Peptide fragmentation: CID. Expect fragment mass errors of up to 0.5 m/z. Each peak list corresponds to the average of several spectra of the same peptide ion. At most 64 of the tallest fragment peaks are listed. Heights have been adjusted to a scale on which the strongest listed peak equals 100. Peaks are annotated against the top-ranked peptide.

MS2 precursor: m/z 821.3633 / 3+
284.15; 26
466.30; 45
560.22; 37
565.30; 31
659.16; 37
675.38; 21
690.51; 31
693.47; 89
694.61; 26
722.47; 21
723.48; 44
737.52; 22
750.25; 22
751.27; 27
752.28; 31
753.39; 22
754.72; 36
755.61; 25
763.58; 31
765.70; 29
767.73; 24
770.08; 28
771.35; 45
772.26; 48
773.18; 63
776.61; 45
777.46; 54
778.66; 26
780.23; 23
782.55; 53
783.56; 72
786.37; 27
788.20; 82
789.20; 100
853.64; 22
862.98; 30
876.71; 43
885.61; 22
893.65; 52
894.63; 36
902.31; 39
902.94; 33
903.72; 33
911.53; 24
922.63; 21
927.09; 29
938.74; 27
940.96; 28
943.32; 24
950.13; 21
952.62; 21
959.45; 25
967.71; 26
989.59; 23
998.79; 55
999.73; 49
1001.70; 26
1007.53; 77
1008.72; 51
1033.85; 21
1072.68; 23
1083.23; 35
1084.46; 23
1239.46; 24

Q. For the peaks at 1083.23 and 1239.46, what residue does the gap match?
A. The spacing of 156.23 matches arginine (R), whose residue mass is 156.10.

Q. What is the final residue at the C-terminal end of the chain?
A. Lysine, written K.

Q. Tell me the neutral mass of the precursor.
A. Take the m/z, subtract 1.00728, multiply what remains by 3, and you get 2461.068 Da.

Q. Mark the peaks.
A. 466.30 y4, 565.30 y5, 693.47 y6, 893.65 y8, 1007.53 y9, 690.51 y12++, 902.31 y15++, 560.22 b5, 659.16 b6, 1083.23 b9, 1239.46 b10, 885.61 b15++, 998.79 b17++, 675.38 y6-H2O, 989.59 y9-H2O, 853.64 y15-H3PO4++, 967.71 y17-H3PO4++, 284.15 b3-H2O, 780.23 b14-H3PO4++, 754.72 y13++ or y19+++, 789.20 prec-H3PO4+++, 694.61 y6 iso1, 894.63 y8 iso1, 1008.72 y9 iso1

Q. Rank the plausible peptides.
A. (ac)-ASTEEVS(ph)QERSENSIQVSMTK [firm]

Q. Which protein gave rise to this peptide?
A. Endonuclease ALBA3 (ALBA3, Q8IJX8), residues 2 to 22.

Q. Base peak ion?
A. m/z 789.20 is labelled prec-H3PO4+++, which refers to the whole peptide after loss of phosphoric acid.

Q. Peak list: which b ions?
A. b5, b6, b9, b10, b15 and b17.

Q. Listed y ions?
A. y4, y5, y6, y8, y9, y12 and y15.